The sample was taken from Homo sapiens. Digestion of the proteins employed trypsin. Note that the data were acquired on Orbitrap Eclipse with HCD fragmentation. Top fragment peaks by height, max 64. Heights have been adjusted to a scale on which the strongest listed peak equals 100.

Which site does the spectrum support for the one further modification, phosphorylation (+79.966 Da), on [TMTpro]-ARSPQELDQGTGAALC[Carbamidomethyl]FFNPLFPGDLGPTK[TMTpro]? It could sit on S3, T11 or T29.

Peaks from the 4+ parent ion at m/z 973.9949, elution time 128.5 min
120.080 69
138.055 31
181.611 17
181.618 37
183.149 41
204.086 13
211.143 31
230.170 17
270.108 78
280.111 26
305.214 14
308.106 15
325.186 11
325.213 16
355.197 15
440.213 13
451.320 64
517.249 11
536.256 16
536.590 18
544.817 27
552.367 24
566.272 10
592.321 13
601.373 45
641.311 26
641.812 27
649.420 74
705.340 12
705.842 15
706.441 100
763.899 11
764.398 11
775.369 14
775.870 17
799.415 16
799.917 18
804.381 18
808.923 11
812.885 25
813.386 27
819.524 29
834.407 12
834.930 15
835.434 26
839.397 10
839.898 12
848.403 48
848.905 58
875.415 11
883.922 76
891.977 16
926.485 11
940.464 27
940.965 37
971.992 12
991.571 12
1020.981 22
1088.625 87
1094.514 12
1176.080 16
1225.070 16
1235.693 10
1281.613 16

Site: S3. Peptide: [TMTpro]-ARS[Phospho]PQELDQGTGAALC[Carbamidomethyl]FFNPLFPGDLGPTK[TMTpro]. ion(s): b8++ at 641.311, b9++ at 705.340 and b8+ at 1281.613 | fits: S3 | does not fit: T11. Checked against y4+ at 706.441, b14++ at 883.922 and y8+ at 1088.625: S3 fits, no fit for T29.

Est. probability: 99%
Peak annotations: y1+ = 451.320, y2+ = 552.367, y3+ = 649.420, y3++ = 325.213, y4+ = 706.441, y5+ = 819.524, y7+ = 991.571, y8+ = 1088.625, y8++ = 544.817, y9+ = 1235.693, b8+ = 1281.613, b8++ = 641.311, b9++ = 705.340, b12++ = 812.885, b13++ = 848.403, b14++ = 883.922, b15++ = 940.464, b3-H3PO4+ = 601.373, b8-H3PO4++ = 592.321, b11-H2O++ = 775.369, b12-H3PO4++ = 763.899, b13-H3PO4++ = 799.415, b13-H2O++ = 839.397, b13-NH3++ = 839.898, b14-H3PO4++ = 834.930, b14-NH3++ = 875.415, PL-CO internal = 183.149, PL internal = 211.143, PGD internal = 270.108, C[Carbamidomethyl]F-CO internal = 280.111, C[Carbamidomethyl]F internal = 308.106, NPL internal = 325.186, PGDLG internal = 440.213, imm. F = 120.080, whole tag = 305.214, b8++ M+1 = 641.812, b9++ M+1 = 705.842, b12-H3PO4++ M+1 = 764.398, b11-H2O++ M+1 = 775.870, b13-H3PO4++ M+1 = 799.917, b12++ M+1 = 813.386, b14-H3PO4++ M+1 = 835.434, b13++ M+1 = 848.905, b15++ M+1 = 940.965